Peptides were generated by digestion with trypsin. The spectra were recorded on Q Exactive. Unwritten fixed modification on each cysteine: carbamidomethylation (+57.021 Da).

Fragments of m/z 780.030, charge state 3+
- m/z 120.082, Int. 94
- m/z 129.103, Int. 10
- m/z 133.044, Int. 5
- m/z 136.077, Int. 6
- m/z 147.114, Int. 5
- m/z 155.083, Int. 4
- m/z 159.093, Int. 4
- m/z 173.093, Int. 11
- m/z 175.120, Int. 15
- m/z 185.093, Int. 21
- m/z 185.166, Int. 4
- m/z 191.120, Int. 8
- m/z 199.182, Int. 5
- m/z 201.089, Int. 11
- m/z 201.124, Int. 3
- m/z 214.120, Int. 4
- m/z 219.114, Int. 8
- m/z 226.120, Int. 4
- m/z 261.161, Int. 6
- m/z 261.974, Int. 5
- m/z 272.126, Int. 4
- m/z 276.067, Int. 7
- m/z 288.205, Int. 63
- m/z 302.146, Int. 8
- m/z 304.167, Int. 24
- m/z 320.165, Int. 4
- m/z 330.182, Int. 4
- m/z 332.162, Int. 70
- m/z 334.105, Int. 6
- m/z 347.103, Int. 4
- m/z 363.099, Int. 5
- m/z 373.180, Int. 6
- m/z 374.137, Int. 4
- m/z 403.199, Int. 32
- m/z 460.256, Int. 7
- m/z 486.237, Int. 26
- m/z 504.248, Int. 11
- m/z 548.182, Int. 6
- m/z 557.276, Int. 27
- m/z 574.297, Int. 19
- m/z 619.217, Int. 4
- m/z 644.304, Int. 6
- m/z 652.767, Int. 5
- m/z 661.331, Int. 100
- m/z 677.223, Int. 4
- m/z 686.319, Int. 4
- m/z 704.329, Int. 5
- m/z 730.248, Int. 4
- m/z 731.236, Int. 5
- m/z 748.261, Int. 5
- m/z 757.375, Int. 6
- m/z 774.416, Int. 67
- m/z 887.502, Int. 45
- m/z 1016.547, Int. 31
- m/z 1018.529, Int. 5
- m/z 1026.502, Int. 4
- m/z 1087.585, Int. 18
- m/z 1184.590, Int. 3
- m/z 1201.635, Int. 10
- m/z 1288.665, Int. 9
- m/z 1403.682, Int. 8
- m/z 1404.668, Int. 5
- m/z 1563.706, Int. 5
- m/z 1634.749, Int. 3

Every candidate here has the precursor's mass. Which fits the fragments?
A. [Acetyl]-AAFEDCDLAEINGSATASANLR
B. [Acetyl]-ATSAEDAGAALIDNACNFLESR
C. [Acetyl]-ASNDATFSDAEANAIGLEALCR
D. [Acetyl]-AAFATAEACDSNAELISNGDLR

D. b and y ions matched to peaks: 4 for A, 1 for B, 2 for C and 19 for D.

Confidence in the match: 99%
Peaks accounted for: {"y1": 175.12, "y2": 288.21, "y4": 460.26, "y5": 574.30, "y6": 661.33, "y7": 774.42, "y8": 887.50, "y9": 1016.55, "y10": 1087.59, "y11": 1201.64, "y12": 1288.67, "y13": 1403.68, "y14": 1563.71, "y15": 1634.75, "b2": 185.09, "b3": 332.16, "b4": 403.20, "b5": 504.25, "b7": 704.33, "y6-NH3": 644.30, "y11-NH3": 1184.59, "b5-H2O": 486.24, "b6-H2O": 557.28, "b7-H2O": 686.32, "a3": 304.17, "internal-AT-H2O": 155.08, "internal-AT": 173.09, "internal-AF-CO": 191.12, "internal-AE": 201.09, "internal-IS": 201.12, "internal-AF": 219.11, "internal-AEA": 272.13, "internal-CD": 276.07, "internal-FAT": 320.17, "internal-ACD": 347.10, "internal-CDS": 363.10, "immonium F": 120.08, "immonium C(cam)": 133.04}